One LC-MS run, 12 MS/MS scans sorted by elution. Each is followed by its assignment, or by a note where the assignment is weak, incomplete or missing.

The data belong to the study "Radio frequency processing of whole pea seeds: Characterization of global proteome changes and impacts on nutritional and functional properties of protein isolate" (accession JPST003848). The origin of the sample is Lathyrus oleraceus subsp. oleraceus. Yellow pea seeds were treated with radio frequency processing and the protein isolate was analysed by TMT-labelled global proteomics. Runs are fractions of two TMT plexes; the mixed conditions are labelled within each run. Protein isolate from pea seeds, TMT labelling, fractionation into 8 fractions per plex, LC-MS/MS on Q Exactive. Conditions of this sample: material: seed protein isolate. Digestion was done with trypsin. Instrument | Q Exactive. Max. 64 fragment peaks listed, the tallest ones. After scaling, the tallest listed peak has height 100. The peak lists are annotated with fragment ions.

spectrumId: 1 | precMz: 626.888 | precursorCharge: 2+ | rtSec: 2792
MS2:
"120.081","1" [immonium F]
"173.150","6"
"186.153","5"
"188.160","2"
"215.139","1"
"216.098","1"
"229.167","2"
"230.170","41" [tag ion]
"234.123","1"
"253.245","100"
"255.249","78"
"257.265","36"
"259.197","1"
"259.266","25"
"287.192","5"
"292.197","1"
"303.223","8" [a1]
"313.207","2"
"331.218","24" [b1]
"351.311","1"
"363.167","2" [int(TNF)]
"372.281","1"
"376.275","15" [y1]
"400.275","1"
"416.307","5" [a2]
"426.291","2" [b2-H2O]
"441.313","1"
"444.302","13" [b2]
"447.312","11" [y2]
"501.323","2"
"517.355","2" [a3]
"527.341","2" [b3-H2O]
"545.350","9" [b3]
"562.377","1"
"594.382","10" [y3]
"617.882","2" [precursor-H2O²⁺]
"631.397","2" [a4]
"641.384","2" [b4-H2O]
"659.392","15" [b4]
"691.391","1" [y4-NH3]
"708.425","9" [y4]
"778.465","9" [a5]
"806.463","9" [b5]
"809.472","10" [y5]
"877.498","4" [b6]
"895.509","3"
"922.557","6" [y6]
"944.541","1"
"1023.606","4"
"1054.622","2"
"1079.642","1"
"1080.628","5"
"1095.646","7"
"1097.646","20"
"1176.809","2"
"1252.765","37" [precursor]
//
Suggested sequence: [TMT6plex]-TLTNFAK[TMT6plex]
Match probability: 0.75
Observed mass: 1251.761 Da

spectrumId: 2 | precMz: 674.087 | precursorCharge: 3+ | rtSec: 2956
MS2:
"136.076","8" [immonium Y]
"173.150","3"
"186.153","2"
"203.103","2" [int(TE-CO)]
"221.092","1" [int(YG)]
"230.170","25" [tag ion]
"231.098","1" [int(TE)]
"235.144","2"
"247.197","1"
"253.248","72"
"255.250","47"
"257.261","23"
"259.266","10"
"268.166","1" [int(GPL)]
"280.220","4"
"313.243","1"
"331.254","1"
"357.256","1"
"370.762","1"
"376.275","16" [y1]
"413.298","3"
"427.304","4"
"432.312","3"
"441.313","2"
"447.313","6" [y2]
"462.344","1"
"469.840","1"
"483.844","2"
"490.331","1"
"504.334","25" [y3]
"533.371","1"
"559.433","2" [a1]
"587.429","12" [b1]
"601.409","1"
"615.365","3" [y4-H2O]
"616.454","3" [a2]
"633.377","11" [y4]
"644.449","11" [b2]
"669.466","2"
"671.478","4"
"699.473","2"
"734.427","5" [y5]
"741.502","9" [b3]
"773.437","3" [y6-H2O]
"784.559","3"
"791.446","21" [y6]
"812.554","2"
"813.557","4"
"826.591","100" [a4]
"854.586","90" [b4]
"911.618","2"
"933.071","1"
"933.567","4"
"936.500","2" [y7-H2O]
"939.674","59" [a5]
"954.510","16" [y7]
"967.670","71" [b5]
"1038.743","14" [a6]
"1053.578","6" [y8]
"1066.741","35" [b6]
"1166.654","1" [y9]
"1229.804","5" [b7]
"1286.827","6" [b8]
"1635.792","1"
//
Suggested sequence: [TMT6plex]-K[TMT6plex]GPLIVYGTEGAK[TMT6plex]
Match probability: 0.99
Mods: a TMT 6/10/11-plex tag on the N-terminus, a TMT 6/10/11-plex tag on K1 and a TMT 6/10/11-plex tag on K13
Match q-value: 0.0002
Observed mass: 2019.239 Da

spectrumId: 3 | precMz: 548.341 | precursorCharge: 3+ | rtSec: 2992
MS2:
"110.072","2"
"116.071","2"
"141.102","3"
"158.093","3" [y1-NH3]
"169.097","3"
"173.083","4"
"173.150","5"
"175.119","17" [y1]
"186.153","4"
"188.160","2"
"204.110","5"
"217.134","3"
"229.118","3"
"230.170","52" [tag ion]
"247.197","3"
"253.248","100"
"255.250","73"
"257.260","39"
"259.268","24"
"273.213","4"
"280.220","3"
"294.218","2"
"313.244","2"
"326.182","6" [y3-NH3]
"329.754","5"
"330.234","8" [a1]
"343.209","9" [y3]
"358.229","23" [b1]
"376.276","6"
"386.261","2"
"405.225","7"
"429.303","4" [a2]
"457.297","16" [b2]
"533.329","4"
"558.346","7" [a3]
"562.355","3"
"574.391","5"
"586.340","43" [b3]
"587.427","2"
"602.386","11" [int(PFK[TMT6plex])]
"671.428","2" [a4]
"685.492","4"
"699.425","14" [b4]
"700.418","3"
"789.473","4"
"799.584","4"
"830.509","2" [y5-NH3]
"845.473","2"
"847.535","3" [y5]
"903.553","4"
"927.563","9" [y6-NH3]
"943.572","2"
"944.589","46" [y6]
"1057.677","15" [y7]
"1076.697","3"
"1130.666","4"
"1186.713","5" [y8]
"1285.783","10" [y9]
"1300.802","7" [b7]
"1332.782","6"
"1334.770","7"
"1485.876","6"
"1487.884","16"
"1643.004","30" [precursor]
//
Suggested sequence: [TMT6plex]-QVEIPFK[TMT6plex]PAR
Match probability: 0.99
Mods: a TMT 6/10/11-plex tag on the N-terminus and a TMT 6/10/11-plex tag on K7
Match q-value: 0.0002
Observed mass: 1642.001 Da

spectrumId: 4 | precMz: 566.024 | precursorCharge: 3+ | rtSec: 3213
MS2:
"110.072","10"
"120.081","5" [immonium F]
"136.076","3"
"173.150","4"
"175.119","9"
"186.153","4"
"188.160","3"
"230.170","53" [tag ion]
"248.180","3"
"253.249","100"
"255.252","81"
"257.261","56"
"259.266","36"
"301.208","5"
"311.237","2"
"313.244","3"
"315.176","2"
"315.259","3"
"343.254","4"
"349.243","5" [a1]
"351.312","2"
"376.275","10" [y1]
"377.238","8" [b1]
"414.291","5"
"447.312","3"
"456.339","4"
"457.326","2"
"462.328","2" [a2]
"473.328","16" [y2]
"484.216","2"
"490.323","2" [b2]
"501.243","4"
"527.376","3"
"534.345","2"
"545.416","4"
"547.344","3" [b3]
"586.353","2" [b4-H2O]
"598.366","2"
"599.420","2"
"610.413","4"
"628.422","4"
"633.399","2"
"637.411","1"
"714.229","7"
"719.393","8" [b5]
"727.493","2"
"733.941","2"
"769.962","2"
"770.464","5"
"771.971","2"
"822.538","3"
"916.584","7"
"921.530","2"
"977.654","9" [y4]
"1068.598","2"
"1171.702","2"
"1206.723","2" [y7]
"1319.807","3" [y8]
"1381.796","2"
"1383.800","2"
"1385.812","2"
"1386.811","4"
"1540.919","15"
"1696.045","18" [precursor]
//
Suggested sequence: [TMT6plex]-FLGGDK[TMT6plex]FPK[TMT6plex]
Match probability: 0.90
Mods: a TMT 6/10/11-plex tag on the N-terminus, a TMT 6/10/11-plex tag on K6 and a TMT 6/10/11-plex tag on K9
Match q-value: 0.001
Observed mass: 1695.050 Da

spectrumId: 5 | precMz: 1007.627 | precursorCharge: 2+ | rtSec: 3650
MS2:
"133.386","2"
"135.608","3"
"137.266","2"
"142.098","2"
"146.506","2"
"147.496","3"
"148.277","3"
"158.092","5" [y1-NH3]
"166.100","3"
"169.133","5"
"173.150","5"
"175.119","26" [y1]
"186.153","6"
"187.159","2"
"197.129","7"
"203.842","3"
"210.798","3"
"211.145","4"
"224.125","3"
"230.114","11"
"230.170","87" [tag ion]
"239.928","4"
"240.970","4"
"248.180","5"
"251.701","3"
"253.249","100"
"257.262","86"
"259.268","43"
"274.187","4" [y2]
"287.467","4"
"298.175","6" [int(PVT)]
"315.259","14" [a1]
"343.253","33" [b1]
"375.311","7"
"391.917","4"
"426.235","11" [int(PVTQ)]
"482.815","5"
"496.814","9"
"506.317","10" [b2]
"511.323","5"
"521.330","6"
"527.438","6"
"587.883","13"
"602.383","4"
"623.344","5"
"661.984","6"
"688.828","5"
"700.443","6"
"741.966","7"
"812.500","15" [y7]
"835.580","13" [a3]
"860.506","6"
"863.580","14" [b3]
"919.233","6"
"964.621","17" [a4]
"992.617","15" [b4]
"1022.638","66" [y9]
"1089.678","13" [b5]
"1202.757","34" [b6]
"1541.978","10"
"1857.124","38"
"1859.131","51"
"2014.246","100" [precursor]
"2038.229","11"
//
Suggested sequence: [TMT6plex]-LYK[TMT6plex]EPIPVTQLVR
Match probability: 0.99
Mods: a TMT 6/10/11-plex tag on the N-terminus and a TMT 6/10/11-plex tag on K3
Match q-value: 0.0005
Observed mass: 2013.239 Da

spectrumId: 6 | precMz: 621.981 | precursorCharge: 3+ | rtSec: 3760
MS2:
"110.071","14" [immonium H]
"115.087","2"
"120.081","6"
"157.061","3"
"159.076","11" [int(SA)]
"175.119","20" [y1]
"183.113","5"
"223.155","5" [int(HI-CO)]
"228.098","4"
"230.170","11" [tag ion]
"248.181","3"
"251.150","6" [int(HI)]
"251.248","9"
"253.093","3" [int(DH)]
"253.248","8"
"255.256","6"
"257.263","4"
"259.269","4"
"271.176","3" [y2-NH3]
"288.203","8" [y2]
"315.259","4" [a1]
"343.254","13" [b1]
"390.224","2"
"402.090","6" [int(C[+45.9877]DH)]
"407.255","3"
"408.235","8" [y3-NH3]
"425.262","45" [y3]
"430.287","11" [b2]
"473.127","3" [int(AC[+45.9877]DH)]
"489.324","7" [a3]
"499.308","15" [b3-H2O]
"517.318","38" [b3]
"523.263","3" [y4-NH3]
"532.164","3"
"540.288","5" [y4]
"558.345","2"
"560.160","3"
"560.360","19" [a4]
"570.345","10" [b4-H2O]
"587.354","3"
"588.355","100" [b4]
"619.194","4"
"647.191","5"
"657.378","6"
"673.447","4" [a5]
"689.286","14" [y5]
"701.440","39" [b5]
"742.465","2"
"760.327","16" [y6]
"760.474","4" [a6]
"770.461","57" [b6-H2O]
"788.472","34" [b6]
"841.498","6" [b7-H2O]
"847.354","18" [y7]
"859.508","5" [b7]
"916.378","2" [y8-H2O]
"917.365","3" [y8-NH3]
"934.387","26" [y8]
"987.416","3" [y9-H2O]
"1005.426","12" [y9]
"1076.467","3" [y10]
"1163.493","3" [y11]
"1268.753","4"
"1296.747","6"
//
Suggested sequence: [+229.1629]-LSSALSAASSAC[+45.9877]DHIR
Match probability: 0.90
Observed mass: 1862.921 Da

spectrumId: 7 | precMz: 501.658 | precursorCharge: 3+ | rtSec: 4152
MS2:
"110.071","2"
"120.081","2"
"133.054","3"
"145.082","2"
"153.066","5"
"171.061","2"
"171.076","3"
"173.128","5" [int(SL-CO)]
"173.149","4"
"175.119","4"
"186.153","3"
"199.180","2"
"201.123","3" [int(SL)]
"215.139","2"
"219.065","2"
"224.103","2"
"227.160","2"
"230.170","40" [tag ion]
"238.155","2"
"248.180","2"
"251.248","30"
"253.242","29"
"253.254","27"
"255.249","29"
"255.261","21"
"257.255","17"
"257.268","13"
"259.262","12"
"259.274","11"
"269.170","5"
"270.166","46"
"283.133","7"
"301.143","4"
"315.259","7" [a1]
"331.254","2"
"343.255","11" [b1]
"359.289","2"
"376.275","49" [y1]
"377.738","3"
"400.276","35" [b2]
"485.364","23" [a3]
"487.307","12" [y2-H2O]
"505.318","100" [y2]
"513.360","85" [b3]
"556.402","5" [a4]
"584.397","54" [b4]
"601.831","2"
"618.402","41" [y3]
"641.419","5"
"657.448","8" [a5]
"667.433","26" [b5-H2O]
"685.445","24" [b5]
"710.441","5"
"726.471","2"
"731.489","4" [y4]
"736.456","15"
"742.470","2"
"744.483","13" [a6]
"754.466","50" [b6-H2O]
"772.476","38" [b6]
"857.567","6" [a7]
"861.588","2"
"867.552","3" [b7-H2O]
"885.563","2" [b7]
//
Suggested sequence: [TMT6plex]-LGLATSLIEK[TMT6plex]
Match probability: 0.99
Mods: a TMT 6/10/11-plex tag on the N-terminus and a TMT 6/10/11-plex tag on K10
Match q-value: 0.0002
Observed mass: 1501.952 Da

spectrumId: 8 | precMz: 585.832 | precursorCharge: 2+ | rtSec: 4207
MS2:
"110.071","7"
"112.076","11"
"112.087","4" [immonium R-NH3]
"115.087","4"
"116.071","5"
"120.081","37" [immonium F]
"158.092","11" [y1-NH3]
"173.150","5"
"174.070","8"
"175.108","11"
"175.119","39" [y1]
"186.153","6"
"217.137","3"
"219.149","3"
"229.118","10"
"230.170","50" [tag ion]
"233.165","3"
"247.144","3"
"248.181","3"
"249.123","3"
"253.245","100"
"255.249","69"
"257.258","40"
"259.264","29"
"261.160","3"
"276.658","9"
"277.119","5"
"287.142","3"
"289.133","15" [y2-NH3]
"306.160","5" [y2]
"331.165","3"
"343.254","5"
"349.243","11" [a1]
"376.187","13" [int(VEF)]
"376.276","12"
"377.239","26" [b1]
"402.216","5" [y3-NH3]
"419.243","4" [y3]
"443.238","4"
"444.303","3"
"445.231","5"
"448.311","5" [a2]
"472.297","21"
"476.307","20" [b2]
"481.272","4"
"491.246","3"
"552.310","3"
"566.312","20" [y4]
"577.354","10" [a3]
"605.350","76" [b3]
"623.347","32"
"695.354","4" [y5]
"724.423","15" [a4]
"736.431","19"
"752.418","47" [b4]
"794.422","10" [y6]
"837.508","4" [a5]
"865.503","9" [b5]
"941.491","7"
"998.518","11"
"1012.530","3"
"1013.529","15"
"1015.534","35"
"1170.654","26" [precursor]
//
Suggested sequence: [TMT6plex]-FVEFLMR
Match probability: 0.99
Mods: a TMT 6/10/11-plex tag on the N-terminus
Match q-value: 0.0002
Observed mass: 1169.649 Da

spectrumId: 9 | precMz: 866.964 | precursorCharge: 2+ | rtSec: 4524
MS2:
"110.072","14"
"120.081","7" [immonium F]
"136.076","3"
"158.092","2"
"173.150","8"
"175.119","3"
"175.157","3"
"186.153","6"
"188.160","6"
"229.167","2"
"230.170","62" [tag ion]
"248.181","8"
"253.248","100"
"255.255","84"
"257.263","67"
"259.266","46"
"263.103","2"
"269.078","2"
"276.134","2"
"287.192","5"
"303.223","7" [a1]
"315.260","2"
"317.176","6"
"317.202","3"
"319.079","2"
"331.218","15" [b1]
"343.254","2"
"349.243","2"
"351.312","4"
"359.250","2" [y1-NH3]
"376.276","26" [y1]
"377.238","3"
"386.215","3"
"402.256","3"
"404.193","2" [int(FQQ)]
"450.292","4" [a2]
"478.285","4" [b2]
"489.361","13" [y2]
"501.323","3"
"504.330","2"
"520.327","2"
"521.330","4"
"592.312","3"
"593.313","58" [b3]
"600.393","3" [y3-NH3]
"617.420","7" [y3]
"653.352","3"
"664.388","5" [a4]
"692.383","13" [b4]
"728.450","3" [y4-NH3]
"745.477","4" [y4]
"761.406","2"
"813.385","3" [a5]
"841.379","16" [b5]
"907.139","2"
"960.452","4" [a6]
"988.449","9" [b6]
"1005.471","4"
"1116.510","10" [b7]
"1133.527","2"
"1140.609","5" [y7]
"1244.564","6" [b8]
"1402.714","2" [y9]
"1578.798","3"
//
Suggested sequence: [+229.1629]-TFDVC[+45.9877]FQQLK[+229.1629]
Match probability: 0.90
Observed mass: 1731.913 Da

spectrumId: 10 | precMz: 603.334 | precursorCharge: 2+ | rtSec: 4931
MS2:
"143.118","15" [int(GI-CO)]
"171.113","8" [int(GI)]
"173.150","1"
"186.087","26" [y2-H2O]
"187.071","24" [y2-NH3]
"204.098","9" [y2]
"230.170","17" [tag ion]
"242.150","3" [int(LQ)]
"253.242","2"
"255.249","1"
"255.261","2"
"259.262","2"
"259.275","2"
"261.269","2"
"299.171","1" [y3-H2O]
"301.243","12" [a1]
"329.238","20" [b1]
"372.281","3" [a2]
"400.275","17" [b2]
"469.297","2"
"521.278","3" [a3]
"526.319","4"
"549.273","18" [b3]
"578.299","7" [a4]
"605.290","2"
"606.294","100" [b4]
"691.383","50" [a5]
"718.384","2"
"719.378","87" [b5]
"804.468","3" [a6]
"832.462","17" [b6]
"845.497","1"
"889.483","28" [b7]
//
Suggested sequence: [+229.1629]-VAC[+45.9877]GIIGLQG
Match probability: 0.90
Observed mass: 1204.653 Da

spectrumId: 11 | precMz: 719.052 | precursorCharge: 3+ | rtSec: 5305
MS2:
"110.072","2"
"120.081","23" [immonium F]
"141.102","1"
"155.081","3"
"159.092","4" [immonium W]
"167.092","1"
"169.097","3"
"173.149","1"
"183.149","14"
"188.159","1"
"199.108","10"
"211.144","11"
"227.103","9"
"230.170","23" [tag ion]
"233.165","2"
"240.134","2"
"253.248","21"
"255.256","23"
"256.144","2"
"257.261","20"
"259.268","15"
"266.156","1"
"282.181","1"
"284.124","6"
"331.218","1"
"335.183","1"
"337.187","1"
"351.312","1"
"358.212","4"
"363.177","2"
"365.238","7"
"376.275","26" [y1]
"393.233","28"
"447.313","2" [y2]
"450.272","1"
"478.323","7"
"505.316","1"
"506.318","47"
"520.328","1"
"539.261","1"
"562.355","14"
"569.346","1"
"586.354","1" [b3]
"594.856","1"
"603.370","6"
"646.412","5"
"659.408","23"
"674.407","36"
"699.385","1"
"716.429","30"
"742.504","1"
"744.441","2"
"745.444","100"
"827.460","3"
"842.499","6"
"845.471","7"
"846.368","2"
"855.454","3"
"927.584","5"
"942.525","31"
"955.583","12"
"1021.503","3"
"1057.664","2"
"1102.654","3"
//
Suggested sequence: [TMT6plex]-WGIFGDDIQWNFAK[TMT6plex]
Match probability: 0.55
Observed mass: 2154.134 Da
Likely also present: [TMT6plex]-YIPAAPIFLPEGPWK[TMT6plex] [z=3] - b2 = 506.318; y2 = 562.355; b3 = 603.370; y3 = 659.408; b4 = 674.407; y4 = 716.429; b5 = 745.444; b6 = 842.499; y5 = 845.471; y6 = 942.525; b7 = 955.583; b8 = 1102.654

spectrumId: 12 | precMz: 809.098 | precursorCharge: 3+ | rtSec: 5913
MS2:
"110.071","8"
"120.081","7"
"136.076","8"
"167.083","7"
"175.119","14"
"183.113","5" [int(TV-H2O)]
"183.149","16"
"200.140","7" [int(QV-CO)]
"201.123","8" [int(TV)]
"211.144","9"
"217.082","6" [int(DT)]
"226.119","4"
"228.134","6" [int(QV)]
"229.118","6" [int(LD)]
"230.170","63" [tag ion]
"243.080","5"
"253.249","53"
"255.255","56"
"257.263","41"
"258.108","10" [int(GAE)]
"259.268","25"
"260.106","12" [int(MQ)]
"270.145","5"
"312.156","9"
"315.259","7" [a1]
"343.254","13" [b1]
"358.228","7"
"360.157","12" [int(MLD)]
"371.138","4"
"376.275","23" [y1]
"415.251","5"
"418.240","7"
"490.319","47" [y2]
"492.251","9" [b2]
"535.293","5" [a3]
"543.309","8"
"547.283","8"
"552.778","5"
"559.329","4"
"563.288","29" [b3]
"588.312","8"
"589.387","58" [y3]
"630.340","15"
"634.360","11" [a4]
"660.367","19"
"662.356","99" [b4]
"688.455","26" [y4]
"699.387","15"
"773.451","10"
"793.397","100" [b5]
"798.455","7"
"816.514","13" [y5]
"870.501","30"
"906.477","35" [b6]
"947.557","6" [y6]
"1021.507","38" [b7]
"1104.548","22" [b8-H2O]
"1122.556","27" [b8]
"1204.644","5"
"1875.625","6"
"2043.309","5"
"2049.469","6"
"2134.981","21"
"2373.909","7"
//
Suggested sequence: [+229.1629]-LC[+45.9877]AVMLDTVGAEMQVVNK[+229.1629]
Match probability: 0.90
Observed mass: 2424.272 Da